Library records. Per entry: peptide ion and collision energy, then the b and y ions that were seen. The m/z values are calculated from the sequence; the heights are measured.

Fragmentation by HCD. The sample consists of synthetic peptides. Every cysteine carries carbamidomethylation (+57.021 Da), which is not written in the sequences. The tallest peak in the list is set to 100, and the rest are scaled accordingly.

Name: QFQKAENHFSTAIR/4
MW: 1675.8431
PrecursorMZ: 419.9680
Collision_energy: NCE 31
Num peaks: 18
175.119 36 y1
180.124 1 y3²⁺
276.134 7 b2
288.203 40 y2
359.240 43 y3
416.227 14 y7²⁺
425.226 6 y11³⁺
440.211 2 b11³⁺
460.288 43 y4
473.249 8 y8²⁺
516.935 2 y13³⁺
537.770 6 y9²⁺
547.320 100 y5
573.289 31 y10²⁺
637.336 9 y11²⁺
694.388 44 y6
831.447 5 y7
945.490 2 y8

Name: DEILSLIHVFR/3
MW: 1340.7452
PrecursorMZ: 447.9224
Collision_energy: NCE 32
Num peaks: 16
175.119 9 y1
245.077 72 b2
279.661 41 y4²⁺
322.187 14 y2
336.203 24 y5²⁺
358.161 6 b3
392.745 16 y6²⁺
421.256 34 y3
436.261 51 y7²⁺
492.803 32 y8²⁺
549.345 4 y9²⁺
558.315 100 y4
671.399 54 y5
784.483 22 y6
871.515 68 y7
984.599 10 y8

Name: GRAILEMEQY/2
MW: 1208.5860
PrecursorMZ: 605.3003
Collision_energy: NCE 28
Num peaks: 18
182.081 33 y1
214.130 2 b2
285.167 2 b3
310.140 21 y2
320.692 3 b6²⁺
386.213 8 b7²⁺
398.251 14 b4
439.182 2 y3
450.734 12 b8²⁺
511.335 29 b5
514.763 2 b9²⁺
570.223 3 y4
640.378 87 b6
699.265 1 y5
771.418 82 b7
812.349 1 y6
900.461 100 b8
1028.519 44 b9

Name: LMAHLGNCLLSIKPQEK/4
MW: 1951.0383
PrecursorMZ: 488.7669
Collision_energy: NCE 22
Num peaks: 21
147.113 4 y1
245.132 8 b2
404.214 2 y3
405.897 3 y10³⁺
415.243 10 y7²⁺
449.207 5 b8²⁺
453.228 6 b4
471.785 22 y8²⁺
500.613 5 y13³⁺
501.267 7 y4
505.749 4 b9²⁺
528.327 4 y9²⁺
546.299 7 y14³⁺
566.312 2 b5
569.979 86 y15³⁺
608.342 8 y10²⁺
613.659 100 y16³⁺
693.874 9 y12²⁺
750.416 9 y13²⁺
829.478 5 y7
897.407 3 b8

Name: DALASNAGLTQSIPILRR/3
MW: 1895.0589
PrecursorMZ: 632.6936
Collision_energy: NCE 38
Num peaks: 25
175.119 29 y1
187.071 42 b2
300.155 28 b3
327.724 4 y5²⁺
331.220 1 y2
371.193 5 b4
384.266 1 y6²⁺
427.782 2 y7²⁺
458.225 1 b5
491.811 4 y8²⁺
542.335 10 y9²⁺
557.388 1 y4
598.877 5 y10²⁺
627.388 28 y11²⁺
654.441 12 y5
662.907 23 y12²⁺
719.928 23 y13²⁺
763.444 84 y14²⁺
767.525 2 y6
798.963 100 y15²⁺
854.557 4 y7
855.505 17 y16²⁺
982.616 2 y8
1083.663 4 y9
1253.769 1 y11

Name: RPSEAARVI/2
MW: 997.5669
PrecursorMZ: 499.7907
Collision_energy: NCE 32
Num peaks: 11
132.102 16 y1
231.170 9 y2
384.709 61 b7²⁺
421.740 20 y8²⁺
434.243 20 b8²⁺
529.346 17 y5
541.273 16 b5
612.310 17 b6
658.388 10 y6
745.420 19 y7
842.473 100 y8

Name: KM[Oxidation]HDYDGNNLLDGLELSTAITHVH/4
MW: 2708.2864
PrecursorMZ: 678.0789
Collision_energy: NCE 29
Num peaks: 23
156.077 100 y1
255.145 7 y2
339.190 3 y6²⁺
392.204 9 y3
433.230 4 y8²⁺
489.193 12 b8²⁺
493.252 10 y4
546.214 31 b9²⁺
602.756 30 b10²⁺
606.336 14 y5
639.346 7 y12²⁺
659.298 18 b11²⁺
677.373 64 y6
696.859 17 y13²⁺
716.812 10 b12²⁺
745.322 17 b13²⁺
753.402 22 y14²⁺
778.421 20 y7
801.865 21 b14²⁺
865.453 30 y8
866.386 24 b15²⁺
922.928 6 b16²⁺
978.537 12 y9

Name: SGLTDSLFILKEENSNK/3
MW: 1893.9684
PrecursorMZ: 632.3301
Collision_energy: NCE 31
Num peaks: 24
131.081 2 y2²⁺
145.061 12 b2
147.113 20 y1
258.145 20 b3
261.156 16 y2
348.188 10 y3
359.193 7 b4
424.709 2 y7²⁺
462.231 9 y4
481.251 4 y8²⁺
537.793 5 y9²⁺
591.273 8 y5
611.327 20 y10²⁺
667.869 12 y11²⁺
711.385 22 y12²⁺
720.316 22 y6
768.899 46 y13²⁺
819.423 100 y14²⁺
848.411 25 y7
875.965 9 y15²⁺
904.475 9 y16²⁺
961.495 29 y8
1074.579 19 y9
1221.647 13 y10

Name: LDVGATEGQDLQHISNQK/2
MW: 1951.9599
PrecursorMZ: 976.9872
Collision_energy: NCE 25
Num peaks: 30
275.171 7 y2
385.208 6 b4
389.214 15 y3
456.245 10 b5
476.246 69 y4
557.293 9 b6
589.330 35 y5
686.336 13 b7
726.389 36 y6
743.357 6 b8
749.368 12 y13²⁺
784.887 19 y14²⁺
813.398 27 y15²⁺
854.448 17 y7
862.932 100 y16²⁺
903.935 22 b17²⁺
920.445 12 y17²⁺
967.532 23 y8
986.443 14 b10
1082.559 19 y9
1099.527 5 b11
1210.617 7 y10
1227.585 7 b12
1267.639 48 y11
1364.644 19 b13
1396.682 24 y12
1477.728 34 b14
1497.729 22 y13
1564.760 7 b15
1806.862 6 b17

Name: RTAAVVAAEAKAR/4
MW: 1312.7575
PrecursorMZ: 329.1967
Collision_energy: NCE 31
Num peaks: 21
175.119 17 y1
187.629 1 y3²⁺
223.148 6 y4²⁺
246.156 9 y2
258.156 8 b2
287.669 5 y5²⁺
323.188 29 y6²⁺
329.193 100 b3
329.198 100 y10³⁺
358.706 36 y7²⁺
374.251 12 y3
400.230 78 b4
408.240 8 y8²⁺
445.288 36 y4
457.775 1 y9²⁺
499.299 27 b5
574.331 28 y5
598.367 2 b6
645.368 29 y6
716.405 19 y7
815.473 1 y8